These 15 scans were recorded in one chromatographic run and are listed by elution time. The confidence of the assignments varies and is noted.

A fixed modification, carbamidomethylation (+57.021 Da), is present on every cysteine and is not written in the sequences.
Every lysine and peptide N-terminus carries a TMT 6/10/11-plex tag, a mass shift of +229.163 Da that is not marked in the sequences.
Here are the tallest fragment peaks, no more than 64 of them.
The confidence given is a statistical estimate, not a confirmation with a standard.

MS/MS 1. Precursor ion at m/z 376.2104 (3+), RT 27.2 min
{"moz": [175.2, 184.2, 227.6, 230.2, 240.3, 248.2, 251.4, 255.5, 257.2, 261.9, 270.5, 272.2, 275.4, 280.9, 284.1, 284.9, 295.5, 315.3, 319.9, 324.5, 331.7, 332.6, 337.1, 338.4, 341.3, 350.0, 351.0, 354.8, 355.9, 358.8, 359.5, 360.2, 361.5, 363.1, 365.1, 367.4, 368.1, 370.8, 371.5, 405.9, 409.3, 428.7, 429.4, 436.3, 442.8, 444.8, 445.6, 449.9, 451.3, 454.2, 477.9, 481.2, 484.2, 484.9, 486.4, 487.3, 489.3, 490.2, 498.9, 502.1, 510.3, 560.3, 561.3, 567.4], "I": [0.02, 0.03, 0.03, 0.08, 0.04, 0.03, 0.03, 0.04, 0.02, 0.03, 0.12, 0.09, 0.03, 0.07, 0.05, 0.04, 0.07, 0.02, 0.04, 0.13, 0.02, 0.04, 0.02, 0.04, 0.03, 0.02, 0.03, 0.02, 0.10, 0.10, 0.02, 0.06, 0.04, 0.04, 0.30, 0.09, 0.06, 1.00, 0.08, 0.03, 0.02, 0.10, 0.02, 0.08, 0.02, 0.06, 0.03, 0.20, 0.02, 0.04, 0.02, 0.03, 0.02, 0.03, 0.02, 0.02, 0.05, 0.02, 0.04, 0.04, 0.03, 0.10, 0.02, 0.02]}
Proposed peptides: {"HSLAEGQR": "low"}
Annotated peaks: 560.3 y(5), 367.4 b(1), 436.3 b(2)-18, 360.2 y(3), 489.3 y(4), 561.3 y(5) isotope

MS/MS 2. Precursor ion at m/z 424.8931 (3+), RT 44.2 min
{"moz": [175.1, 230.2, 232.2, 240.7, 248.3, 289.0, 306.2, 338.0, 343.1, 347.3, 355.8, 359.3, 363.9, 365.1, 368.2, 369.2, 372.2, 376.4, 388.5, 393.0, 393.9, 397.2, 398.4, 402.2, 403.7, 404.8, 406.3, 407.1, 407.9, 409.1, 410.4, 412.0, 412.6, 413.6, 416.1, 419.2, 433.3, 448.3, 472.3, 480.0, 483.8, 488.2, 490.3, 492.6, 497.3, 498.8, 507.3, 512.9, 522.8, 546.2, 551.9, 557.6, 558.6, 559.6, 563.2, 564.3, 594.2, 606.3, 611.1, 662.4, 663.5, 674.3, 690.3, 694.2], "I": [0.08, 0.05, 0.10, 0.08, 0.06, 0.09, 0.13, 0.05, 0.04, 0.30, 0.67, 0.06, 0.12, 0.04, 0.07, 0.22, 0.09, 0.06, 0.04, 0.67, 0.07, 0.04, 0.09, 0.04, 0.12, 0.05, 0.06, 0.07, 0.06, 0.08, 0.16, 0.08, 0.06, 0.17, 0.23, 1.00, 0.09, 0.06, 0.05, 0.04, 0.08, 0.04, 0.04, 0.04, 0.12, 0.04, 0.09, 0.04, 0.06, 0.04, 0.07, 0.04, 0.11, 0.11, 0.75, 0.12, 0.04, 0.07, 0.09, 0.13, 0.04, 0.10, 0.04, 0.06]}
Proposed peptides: {"AFDVNQHGR": "fairly high"}
Modified residues: only the fixed ones
Calculated monoisotopic mass: 1271.6574 Da
Protein: tRNA pseudouridylate synthase (PAPYR_3748, A0ABQ8ULG0)
Annotated peaks: 419.2 p-18^3+, 563.2 b(3), 355.8 y(6)^2+, 369.2 y(3), 413.6 y(7)^2+, 306.2 y(5)^2+, 662.4 b(4), 497.3 y(4), 564.3 b(3) isotope, 232.2 y(2), 611.1 y(5), 175.1 y(1), 448.3 b(2), 663.5 b(4) isotope

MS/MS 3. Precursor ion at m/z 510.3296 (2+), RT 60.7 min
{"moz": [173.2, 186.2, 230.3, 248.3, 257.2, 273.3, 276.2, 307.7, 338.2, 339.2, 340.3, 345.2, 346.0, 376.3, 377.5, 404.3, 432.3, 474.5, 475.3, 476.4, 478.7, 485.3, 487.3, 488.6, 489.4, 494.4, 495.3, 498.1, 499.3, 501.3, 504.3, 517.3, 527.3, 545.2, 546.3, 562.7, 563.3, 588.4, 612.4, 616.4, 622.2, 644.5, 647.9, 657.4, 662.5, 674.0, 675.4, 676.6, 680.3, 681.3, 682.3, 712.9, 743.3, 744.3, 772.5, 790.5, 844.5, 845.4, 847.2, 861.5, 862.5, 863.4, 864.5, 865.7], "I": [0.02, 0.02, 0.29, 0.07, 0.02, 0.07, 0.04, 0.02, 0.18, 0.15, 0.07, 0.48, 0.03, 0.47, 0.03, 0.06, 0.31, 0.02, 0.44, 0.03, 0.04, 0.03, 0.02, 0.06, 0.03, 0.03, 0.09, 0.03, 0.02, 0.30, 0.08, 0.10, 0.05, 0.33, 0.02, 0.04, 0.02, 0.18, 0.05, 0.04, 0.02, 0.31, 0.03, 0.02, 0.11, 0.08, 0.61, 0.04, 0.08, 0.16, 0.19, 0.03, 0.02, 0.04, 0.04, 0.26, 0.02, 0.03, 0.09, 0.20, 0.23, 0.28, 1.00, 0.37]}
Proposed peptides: unassigned

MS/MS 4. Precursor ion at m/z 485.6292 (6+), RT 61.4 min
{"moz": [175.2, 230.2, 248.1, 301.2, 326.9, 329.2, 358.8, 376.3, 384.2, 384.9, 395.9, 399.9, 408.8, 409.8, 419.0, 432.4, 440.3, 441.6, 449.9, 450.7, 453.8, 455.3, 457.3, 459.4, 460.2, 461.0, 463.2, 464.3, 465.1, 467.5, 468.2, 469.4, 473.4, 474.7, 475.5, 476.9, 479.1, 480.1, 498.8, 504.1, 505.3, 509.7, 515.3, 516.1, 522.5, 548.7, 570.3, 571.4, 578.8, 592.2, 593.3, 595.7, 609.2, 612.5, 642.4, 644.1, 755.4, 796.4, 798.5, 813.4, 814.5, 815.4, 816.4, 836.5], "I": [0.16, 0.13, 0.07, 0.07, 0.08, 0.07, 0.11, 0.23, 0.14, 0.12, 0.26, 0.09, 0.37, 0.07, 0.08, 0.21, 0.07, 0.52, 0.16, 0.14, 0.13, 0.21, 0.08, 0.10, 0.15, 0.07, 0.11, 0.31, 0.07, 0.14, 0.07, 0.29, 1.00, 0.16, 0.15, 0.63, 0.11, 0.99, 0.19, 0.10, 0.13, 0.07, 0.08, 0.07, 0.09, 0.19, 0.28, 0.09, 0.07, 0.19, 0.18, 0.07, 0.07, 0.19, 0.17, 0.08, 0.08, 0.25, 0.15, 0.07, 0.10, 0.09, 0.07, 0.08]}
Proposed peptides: none found

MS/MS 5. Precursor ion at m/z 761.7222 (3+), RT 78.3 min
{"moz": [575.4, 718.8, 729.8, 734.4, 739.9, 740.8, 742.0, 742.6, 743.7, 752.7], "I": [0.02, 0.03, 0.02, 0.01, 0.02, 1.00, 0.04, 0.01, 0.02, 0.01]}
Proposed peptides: not identified

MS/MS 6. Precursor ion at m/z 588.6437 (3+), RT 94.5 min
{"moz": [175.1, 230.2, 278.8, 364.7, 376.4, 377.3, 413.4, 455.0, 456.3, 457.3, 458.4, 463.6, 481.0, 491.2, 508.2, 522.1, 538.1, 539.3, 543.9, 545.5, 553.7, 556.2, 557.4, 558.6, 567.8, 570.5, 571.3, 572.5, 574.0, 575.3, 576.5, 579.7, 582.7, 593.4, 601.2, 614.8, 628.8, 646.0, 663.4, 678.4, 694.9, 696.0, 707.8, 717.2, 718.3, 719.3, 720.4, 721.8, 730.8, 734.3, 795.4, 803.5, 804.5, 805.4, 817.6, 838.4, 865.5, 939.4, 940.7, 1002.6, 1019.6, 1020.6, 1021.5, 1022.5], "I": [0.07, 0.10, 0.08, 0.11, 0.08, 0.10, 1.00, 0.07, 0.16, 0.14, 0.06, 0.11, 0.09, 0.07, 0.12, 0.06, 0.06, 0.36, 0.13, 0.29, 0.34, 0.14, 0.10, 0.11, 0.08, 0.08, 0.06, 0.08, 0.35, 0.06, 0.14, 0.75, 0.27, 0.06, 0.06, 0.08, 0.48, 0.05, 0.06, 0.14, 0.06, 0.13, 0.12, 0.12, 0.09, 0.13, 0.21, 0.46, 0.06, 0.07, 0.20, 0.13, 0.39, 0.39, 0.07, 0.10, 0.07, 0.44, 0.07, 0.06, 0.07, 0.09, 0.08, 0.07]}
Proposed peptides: {"GLRPGDTCVAWFR": "fairly high"}
Modified residues: only the fixed ones
Calculated monoisotopic mass: 1762.9140 Da
Protein: Membrane protein YdfJ (PAPYR_6054, A0ABQ8UNB8)
Annotated peaks: 413.4 b(6)^2+, 579.7 y(4), 628.8 b(10)^2+, 721.8 b(11)^2+, 939.4 y(7), 539.3 b(3)-17, 582.7 p-18^3+, 795.4 b(12)^2+, 678.4 y(5), 556.2 y(9)^2+ or b(3), 543.9 b(8)^2+, 508.2 y(3), 838.4 y(6), 278.8 b(3)^2+, 491.2 y(3)-17, 175.1 y(1), 593.4 b(9)^2+

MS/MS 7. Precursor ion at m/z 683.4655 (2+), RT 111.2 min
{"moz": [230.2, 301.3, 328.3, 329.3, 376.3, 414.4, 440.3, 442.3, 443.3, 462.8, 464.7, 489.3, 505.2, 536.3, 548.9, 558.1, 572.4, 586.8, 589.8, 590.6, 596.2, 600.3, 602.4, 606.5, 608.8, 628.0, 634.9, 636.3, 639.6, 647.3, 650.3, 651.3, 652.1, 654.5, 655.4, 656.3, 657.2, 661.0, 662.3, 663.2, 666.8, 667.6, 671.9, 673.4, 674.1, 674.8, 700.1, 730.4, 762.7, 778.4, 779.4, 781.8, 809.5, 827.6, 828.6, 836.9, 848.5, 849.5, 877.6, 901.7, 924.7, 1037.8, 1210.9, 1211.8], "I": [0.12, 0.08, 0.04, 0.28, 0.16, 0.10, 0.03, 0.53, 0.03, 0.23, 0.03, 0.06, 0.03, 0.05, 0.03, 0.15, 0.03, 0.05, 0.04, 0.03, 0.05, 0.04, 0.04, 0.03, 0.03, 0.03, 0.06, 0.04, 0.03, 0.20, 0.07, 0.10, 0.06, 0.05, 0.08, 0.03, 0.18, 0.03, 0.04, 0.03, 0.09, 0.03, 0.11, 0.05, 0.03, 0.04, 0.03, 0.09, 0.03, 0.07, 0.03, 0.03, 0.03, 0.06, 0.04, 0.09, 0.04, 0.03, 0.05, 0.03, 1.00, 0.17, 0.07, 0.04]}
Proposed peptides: {"VIPPGAILK": "high"}
Modified residues: only the fixed ones
Calculated monoisotopic mass: 1364.9161 Da
Protein: Myotubularin-related protein 2 (PAPYR_3456, A0ABQ8UMM0)
Annotated peaks: 924.7 y(7), 442.3 b(2), 329.3 b(1), 462.8 y(7)^2+, 1037.8 y(8), 376.3 y(1), 414.4 a(2) or y(6)^2+, 730.4 y(5), 301.3 a(1), 827.6 y(6), 489.3 y(2), 877.6 b(7), 673.4 y(4), 828.6 y(6) isotope, 602.4 y(3), 443.3 b(2) isotope

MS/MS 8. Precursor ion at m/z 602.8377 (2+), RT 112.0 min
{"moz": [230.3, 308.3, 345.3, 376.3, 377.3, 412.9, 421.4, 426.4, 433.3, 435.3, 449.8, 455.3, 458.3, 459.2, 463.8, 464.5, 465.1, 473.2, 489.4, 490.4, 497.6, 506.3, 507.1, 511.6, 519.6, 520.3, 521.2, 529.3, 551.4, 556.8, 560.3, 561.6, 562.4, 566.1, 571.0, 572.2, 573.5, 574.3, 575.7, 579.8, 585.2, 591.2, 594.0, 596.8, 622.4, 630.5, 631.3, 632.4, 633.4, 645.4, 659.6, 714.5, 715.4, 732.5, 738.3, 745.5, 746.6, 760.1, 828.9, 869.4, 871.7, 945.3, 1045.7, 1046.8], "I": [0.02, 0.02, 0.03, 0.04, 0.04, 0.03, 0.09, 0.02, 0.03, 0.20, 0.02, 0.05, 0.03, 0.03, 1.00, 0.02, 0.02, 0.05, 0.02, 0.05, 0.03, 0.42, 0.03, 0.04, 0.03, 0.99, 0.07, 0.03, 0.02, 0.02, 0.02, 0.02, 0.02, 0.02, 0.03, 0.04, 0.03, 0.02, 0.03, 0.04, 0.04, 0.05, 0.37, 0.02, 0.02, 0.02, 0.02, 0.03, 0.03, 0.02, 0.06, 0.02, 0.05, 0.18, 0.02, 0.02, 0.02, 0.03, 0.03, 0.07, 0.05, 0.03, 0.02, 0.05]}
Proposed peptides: {"FLNQHGIF": "medium"}
Annotated peaks: 463.8 b(6)^2+, 520.3 b(7)^2+, 594.0 p-18^2+, 435.3 b(5)^2+, 732.5 b(4), 869.4 b(5), 473.2 y(4), 490.4 b(2)

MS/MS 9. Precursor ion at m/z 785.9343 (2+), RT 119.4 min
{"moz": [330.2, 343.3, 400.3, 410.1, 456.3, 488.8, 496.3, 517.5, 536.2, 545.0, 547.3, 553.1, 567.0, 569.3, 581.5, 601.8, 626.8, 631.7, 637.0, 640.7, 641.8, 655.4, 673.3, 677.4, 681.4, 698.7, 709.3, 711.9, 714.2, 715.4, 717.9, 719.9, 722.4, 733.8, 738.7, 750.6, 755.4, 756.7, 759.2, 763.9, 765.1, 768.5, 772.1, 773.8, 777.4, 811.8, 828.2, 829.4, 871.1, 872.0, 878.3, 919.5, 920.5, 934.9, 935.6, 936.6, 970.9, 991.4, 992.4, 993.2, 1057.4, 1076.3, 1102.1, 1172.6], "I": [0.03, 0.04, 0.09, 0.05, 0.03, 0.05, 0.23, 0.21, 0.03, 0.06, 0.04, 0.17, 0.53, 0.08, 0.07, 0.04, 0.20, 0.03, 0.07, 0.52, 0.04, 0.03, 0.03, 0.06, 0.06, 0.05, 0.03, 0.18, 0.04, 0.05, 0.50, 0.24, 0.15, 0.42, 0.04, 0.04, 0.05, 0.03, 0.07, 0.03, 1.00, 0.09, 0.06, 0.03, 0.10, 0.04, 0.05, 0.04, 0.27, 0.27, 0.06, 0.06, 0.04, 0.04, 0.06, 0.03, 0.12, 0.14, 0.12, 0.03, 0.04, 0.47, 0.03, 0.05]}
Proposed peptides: no confident match

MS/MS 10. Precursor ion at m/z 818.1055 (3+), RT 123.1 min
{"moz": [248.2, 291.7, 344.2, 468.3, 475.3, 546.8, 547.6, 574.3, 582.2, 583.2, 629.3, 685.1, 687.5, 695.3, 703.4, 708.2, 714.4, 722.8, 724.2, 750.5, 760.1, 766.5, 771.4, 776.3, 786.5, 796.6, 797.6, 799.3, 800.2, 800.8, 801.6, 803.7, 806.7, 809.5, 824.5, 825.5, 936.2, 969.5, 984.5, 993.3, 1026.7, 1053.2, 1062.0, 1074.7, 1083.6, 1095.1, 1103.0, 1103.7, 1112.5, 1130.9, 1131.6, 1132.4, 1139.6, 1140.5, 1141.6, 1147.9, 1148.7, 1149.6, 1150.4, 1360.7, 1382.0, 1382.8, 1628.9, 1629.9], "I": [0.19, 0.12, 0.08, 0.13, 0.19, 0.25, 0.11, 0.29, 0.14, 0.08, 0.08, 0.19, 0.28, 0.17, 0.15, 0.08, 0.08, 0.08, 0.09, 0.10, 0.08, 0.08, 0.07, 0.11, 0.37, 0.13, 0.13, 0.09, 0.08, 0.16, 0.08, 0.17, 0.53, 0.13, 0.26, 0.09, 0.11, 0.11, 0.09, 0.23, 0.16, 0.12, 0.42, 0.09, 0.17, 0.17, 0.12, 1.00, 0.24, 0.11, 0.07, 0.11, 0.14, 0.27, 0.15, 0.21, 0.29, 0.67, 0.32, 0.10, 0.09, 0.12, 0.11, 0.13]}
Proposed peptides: no reliable match

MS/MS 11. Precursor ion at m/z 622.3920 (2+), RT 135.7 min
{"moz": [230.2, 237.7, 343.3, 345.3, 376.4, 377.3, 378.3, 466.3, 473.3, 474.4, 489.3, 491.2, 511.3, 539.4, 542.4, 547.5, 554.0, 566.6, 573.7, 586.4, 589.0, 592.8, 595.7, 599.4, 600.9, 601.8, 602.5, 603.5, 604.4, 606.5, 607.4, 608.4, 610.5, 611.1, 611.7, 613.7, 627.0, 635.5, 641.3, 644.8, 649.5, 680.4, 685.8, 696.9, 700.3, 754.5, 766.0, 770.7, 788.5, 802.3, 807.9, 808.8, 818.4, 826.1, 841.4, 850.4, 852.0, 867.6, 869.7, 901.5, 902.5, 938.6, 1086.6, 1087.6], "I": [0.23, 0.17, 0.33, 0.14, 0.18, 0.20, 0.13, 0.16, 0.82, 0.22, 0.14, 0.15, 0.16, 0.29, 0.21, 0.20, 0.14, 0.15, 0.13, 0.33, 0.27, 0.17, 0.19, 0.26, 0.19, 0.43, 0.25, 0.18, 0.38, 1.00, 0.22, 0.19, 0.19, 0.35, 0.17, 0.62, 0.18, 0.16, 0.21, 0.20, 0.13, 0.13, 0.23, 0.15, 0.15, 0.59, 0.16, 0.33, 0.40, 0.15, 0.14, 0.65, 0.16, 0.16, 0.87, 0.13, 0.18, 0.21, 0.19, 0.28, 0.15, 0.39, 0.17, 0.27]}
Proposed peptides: {"LLGQLLAMR": "medium"}
Annotated peaks: 613.7 p-18^2+, 754.5 b(5), 788.5 y(7), 938.6 b(7), 343.3 b(1), 901.5 y(8), 867.6 b(6), 377.3 y(3), 902.5 y(8) isotope

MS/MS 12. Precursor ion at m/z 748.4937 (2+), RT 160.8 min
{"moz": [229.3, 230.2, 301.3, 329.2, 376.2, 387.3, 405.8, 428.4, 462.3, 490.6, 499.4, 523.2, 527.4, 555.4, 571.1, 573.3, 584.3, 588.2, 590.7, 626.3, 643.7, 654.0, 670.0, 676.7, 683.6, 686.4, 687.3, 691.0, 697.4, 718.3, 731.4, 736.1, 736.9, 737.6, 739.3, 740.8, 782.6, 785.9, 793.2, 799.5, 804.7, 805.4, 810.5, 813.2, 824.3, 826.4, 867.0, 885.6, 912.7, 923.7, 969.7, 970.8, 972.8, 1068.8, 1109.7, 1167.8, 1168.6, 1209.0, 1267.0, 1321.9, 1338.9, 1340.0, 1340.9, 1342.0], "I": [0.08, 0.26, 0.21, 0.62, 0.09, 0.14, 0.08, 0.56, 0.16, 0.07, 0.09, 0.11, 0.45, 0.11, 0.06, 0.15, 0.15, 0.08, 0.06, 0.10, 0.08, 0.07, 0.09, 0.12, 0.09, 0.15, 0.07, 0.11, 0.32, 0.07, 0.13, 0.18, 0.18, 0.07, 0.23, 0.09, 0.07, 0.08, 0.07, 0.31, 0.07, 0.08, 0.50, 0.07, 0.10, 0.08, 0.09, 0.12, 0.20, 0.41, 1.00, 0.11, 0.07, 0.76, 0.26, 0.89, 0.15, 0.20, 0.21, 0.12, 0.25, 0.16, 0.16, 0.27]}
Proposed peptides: unknown

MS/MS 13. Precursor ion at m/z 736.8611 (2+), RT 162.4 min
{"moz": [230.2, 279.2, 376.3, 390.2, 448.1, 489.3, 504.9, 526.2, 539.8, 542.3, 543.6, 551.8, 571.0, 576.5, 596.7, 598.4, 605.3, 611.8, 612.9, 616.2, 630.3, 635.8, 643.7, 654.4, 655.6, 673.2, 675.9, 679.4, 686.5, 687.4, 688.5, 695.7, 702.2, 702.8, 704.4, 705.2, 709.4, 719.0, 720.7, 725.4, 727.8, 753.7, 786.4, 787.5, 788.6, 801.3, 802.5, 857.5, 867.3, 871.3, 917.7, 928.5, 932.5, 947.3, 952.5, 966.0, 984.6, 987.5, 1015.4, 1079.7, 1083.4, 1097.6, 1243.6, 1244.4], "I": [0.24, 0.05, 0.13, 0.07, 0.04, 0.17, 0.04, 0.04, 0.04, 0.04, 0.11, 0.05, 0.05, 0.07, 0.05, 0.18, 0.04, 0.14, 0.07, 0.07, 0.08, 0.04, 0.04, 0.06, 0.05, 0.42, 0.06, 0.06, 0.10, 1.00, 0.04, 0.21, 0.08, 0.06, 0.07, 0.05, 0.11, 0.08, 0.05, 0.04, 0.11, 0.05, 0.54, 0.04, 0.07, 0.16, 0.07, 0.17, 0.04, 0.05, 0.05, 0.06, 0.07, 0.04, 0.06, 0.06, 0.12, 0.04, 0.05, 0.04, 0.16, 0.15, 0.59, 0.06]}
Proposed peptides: none found

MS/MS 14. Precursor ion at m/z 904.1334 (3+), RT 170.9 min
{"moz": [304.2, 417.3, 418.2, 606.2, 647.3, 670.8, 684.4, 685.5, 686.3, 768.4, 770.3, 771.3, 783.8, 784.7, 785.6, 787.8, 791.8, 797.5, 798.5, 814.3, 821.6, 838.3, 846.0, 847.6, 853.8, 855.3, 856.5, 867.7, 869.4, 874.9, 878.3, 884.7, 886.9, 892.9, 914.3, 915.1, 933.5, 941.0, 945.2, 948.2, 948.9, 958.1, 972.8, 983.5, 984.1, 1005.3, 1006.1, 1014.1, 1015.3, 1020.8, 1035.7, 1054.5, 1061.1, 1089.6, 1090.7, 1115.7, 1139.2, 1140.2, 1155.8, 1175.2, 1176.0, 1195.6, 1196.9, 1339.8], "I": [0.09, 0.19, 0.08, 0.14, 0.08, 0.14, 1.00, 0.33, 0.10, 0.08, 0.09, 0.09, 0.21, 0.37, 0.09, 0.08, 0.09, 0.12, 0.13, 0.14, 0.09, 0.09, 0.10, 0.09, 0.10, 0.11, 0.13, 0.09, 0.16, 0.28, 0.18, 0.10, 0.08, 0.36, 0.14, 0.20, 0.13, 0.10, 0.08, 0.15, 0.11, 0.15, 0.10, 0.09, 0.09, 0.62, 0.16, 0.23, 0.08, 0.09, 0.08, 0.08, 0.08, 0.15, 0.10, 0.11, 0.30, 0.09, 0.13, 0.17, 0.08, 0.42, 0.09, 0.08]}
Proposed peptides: {"GDGDPVVLDLEEGDDASLPWLLR": "fairly high"}
Modified residues: only the fixed ones
Calculated monoisotopic mass: 2709.3700 Da
Protein: Uncharacterized protein (PAPYR_7681, A0ABQ8UCF8)
Annotated peaks: 684.4 y(5), 1005.3 b(18)-18^2+, 685.5 y(5) isotope, 1014.1 b(18)^2+, 878.3 b(15)^2+, 869.4 b(7) or b(15)-18^2+, 670.8 b(11)^2+, 914.3 b(16)^2+, 797.5 y(6), 884.7 y(7), 770.3 b(6), 1020.8 y(18)^2+, 1339.8 b(11)

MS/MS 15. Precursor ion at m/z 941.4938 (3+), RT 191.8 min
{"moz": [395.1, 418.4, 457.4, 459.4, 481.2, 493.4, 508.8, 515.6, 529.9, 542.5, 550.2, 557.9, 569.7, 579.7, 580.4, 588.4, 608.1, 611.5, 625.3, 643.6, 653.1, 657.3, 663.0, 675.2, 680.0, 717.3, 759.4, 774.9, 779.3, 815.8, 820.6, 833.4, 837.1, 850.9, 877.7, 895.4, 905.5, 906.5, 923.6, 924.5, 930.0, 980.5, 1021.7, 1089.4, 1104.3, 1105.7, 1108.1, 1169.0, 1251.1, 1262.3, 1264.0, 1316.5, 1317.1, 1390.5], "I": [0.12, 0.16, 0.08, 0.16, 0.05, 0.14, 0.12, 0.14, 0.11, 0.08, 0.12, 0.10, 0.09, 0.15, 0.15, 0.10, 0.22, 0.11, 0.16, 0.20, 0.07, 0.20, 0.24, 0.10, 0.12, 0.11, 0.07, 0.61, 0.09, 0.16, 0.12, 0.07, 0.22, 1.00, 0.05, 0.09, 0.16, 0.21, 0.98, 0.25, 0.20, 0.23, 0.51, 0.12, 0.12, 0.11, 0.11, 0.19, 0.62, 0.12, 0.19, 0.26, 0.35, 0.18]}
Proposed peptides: not identified

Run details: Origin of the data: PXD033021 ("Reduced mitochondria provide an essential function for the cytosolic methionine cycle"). The sample material stems from Paratrimastix pyriformis. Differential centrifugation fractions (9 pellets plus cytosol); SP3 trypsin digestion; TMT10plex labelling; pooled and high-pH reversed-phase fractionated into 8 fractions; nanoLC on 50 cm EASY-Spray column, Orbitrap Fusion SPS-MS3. Experimental condition: material: cells; tmt channels: differential centrifugation subcellular fractions (LOPIT). Digest: trypsin. Fragment spectra were generated by CID and measured on Orbitrap Fusion. Fragments were measured at unit resolution, so match them within 0.5 m/z.